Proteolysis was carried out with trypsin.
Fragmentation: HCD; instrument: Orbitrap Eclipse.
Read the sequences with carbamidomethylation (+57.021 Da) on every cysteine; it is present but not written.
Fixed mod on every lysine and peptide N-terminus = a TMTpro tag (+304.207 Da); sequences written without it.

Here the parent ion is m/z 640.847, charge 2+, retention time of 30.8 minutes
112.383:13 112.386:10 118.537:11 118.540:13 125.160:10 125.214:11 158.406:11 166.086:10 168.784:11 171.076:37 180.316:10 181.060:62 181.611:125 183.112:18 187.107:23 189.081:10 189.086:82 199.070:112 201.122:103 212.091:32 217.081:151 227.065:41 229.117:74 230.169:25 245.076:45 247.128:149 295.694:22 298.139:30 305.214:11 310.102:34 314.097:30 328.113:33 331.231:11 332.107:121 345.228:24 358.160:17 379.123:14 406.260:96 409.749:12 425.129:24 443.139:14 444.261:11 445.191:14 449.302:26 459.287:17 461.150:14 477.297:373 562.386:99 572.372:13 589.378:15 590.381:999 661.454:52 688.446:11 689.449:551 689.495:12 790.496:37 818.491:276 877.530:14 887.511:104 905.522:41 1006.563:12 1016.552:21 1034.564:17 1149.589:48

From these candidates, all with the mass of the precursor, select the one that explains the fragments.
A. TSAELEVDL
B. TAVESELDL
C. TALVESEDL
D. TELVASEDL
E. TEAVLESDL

Result: C, TALVESEDL. Matching b and y ions: 4 for A, 5 for B, 9 for C, 6 for D and 5 for E.

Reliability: confident
Peak assignments:
189.086 → internal-ES-28
199.070 → internal-ES-18
217.081 → internal-ES
227.065 → internal-ED-18
229.117 → y2-18
245.076 → internal-ED
247.128 → y2
305.214 → whole tag
314.097 → internal-SED-18
332.107 → internal-SED
358.160 → y3-18
406.260 → b1
445.191 → y4-18
449.302 → a2
459.287 → b2-18
461.150 → internal-ESED
477.297 → b2
562.386 → a3
572.372 → b3-18
590.381 → b3
661.454 → a4
689.449 → b4
790.496 → a5
818.491 → b5
877.530 → a6
887.511 → b6-18
905.522 → b6
1006.563 → a7
1016.552 → b7-18
1034.564 → b7
1149.589 → b8